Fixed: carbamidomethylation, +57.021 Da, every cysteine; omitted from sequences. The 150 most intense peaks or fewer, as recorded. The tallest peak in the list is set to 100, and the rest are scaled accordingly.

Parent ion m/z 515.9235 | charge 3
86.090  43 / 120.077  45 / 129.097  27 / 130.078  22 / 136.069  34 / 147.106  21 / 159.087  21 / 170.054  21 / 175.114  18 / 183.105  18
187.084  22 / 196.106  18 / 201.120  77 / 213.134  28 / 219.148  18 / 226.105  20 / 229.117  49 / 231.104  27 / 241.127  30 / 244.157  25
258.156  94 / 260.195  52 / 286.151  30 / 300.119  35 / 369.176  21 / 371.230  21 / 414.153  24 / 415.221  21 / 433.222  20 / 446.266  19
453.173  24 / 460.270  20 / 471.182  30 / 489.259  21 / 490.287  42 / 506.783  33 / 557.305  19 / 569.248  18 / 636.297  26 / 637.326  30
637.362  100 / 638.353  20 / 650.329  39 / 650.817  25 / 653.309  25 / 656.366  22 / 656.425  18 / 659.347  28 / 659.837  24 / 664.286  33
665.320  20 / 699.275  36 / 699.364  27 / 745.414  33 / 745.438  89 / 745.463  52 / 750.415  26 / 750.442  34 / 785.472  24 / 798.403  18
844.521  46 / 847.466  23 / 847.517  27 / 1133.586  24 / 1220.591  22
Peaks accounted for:
| m/z | ion |
|---|---|
| 201.120 | a2 |
| 229.117 | b2 |
| 260.195 | y2 |
| 300.119 | int PSD |
| 371.230 | y3-H2O |
| 471.182 | int PSDNG |
| 490.287 | y4 |
| 637.362 | y5 |
| 650.329 | y12-H2O++ |
| 650.817 | y12-NH3++ |
| 659.347 | y12++ |
| 750.442 | y6 |
| 1133.586 | y10 |
Interpretation: VEPSDNGPLFTELK (prob. 90%)
Mods: none | Calculated monoisotopic mass: 1544.7722 Da | Precursor mass error: -15.2 ppm | Share of listed intensity explained: 28% | Bond coverage: 6 of 13 | Protein: Serine/threonine-protein kinase VRK1 (VRK1, Q99986) | Position in protein: 72-85 | Organism: Homo sapiens | Residues whose order the peaks leave open: V1-E2, P3-S4, D5-P8, T11-E12, L13-K14

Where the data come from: The analysed material came from Homo sapiens. Proteolysis was carried out with trypsin. Instrument = TripleTOF 5600.